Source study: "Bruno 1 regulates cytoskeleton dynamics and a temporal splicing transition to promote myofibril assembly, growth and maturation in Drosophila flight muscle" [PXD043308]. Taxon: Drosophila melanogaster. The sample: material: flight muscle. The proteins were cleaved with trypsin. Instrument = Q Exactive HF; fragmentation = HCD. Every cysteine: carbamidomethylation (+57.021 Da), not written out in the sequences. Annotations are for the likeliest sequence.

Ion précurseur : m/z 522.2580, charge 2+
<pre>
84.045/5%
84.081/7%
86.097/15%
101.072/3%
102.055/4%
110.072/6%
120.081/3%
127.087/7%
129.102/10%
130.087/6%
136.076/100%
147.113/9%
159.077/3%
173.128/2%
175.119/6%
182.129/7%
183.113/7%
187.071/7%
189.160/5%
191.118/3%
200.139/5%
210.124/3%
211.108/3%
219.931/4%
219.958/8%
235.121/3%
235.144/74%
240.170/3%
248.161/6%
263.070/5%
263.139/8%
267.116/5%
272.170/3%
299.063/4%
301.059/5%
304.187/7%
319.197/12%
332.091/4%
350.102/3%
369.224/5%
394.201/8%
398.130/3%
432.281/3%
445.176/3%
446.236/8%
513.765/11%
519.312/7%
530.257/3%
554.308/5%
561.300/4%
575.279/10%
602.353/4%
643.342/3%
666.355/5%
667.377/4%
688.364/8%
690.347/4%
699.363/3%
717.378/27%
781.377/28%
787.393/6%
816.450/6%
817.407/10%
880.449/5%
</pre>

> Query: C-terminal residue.
The residue is lysine (K).

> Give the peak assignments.
147.113 y1 | 248.161 y2 | 319.197 y3 | 432.281 y4 | 519.312 y5 | 666.355 y6 | 781.377 y7 | 880.449 y8 | 263.139 b2 | 129.102 y1-H2O | 130.087 y1-NH3 | 602.353 y6-CH4SO | 717.378 y7-CH4SO | 816.450 y8-CH4SO | 235.144 a2 | 263.070 int. DM(+15.99) | 332.091 int. DM(+15.99)S-H2O | 350.102 int. DM(+15.99)S | 84.081 imm K-NH3 | 86.097 imm L/I | 136.076 imm Y

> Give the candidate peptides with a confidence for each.
YVDM(+15.99)SIATK, 0.99

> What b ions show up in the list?
b2.

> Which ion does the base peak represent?
For m/z 136.076, the assignment is imm Y: the immonium ion of tyrosine.